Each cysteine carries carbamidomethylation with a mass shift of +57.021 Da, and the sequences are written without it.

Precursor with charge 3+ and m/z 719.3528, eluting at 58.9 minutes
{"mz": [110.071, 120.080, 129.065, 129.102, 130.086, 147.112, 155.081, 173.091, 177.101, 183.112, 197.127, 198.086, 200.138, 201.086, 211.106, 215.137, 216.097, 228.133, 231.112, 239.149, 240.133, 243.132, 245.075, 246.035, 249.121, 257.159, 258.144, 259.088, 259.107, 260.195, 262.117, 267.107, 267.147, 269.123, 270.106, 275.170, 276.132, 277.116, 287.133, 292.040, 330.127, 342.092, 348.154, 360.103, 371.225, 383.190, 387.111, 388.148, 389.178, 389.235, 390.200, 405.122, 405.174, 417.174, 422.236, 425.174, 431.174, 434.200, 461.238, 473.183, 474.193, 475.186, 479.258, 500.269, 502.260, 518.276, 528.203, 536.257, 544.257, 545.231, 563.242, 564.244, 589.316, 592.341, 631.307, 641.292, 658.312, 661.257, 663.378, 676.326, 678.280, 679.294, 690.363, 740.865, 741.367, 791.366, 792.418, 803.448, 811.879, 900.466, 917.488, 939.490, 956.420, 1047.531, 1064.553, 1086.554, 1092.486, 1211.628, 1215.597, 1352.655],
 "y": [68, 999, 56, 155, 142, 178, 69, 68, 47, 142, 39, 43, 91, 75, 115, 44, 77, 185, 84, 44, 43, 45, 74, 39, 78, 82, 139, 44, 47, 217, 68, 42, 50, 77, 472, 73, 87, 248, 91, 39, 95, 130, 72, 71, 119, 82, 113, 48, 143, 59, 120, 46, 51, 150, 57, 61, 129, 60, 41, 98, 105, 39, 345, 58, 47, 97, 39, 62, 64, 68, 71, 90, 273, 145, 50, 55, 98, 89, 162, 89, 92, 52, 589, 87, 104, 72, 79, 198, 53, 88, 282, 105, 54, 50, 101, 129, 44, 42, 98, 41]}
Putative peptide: ASQFELPGDFFNLTAEEIK (very strong, 99%)
Modified residues: none
Calculated mass: 2155.0474 Da
Precursor error: -5.0 ppm
Taxon: Homo sapiens
Observed mass: 2155.037 Da
Peak annotations: {"147.11": "y1 +K", "260.20": "y2 +I", "389.24": "y3 +E", "518.28": "y4 +E", "589.32": "y5 +A", "690.36": "y6 +T", "803.45": "y7 +L", "917.49": "y8 +N", "1064.55": "y9 +F", "1211.63": "y10 +F", "740.87": "y13^2 +PGD", "287.13": "b3 +ASQ", "434.20": "b4 +F", "563.24": "b5 +E", "676.33": "b6 +L", "1092.49": "b10", "129.10": "y1-H2O", "130.09": "y1-NH3", "371.23": "y3-H2O", "500.27": "y4-H2O", "900.47": "y8-NH3", "1047.53": "y9-NH3", "269.12": "b3-H2O", "270.11": "b3-NH3", "417.17": "b4-NH3", "545.23": "b5-H2O", "658.31": "b6-H2O", "155.08": "internal PG", "173.09": "internal TA", "197.13": "internal LT-H2O", "198.09": "internal SQ-H2O", "200.14": "internal NL-CO", "201.09": "internal AE", "215.14": "internal LT", "216.10": "internal SQ", "228.13": "internal NL", "243.13": "internal EL", "249.12": "internal FE-CO", "259.09": "internal EE", "259.11": "internal FE-H2O", "262.12": "internal FN", "276.13": "internal QF", "277.12": "internal FE", "330.13": "internal AEE", "383.19": "internal LPGD", "390.20": "internal FEL", "405.17": "internal QFE", "431.17": "internal TAEE", "564.24": "internal PGDFF", "678.28": "internal PGDFFN", "120.08": "imm(F)", "741.37": "y13^2 isotope"}

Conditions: Sample origin: Homo sapiens. Precursors were fragmented using HCD.